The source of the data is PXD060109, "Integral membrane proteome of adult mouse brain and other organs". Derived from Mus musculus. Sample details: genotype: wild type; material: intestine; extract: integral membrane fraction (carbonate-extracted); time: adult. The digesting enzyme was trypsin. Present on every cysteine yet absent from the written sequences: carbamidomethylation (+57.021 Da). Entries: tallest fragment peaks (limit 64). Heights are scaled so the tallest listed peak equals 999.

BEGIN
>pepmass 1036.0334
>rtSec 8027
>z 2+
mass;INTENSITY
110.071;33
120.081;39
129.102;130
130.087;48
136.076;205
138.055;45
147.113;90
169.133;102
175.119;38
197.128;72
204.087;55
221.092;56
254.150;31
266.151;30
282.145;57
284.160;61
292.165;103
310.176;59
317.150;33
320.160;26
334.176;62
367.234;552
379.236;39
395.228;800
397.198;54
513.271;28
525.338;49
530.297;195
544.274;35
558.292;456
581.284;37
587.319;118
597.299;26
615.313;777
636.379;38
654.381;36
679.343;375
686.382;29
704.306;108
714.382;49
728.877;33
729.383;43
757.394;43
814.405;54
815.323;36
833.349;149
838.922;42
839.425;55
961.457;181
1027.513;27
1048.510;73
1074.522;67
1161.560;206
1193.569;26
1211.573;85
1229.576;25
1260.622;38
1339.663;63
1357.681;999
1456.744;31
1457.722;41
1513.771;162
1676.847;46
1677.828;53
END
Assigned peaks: 147.113 = y1 +K; 310.176 = y2 +Y; 544.274 = y4 +FS; 704.306 = y5 +C; 833.349 = y6 +E; 1074.522 = y8 +LK; 1161.560 = y9 +S; 581.284 = y9(2+); 1260.622 = y10 +V; 1357.681 = y11 +P; 679.343 = y11(2+); 1456.744 = y12 +V; 728.877 = y12(2+); 1513.771 = y13 +G; 757.394 = y13(2+); 1676.847 = y14 +Y; 838.922 = y14(2+); 282.145 = b3 +[-17.0265]-QGL; 395.228 = b4 +L; 558.292 = b5 +Y; 615.313 = b6 +G; 714.382 = b7 +V; 129.102 = y1-H2O; 130.087 = y1-NH3; 292.165 = y2-H2O; 1339.663 = y11-H2O; 597.299 = b6-H2O; 254.150 = a3; 367.234 = a4; 530.297 = a5; 587.319 = a6; 686.382 = a7; 1027.513 = parent-NH3(2+); 169.133 = int. VP-CO; 197.128 = int. VP; 221.092 = int. YG; 266.151 = int. PVS-H2O; 284.160 = int. PVS; 320.160 = int. YGV; 334.176 = int. LYG; 525.338 = int. PVSLK; 654.381 = int. PVSLKE; 120.081 = F immonium; 136.076 = Y immonium; 729.383 = y12(2+) iso1; 839.425 = y14(2+) iso1
Shortlist:
1. [-17.0265]-QGLLYGVPVSLKECFSYK - very strong, 99%
PTMs: cyclisation to pyroglutamate on the N-terminus; Formula: C97H147N21O27S; Monoisotopic mass: 2070.0496 Da; Mass error: +1.3 ppm; Matched intensity: 88%; Bonds covered: 13 of 17; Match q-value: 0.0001; Measured neutral mass: 2070.052 Da; Order taken from the database: Q1-L3, L11-K12, F15-S16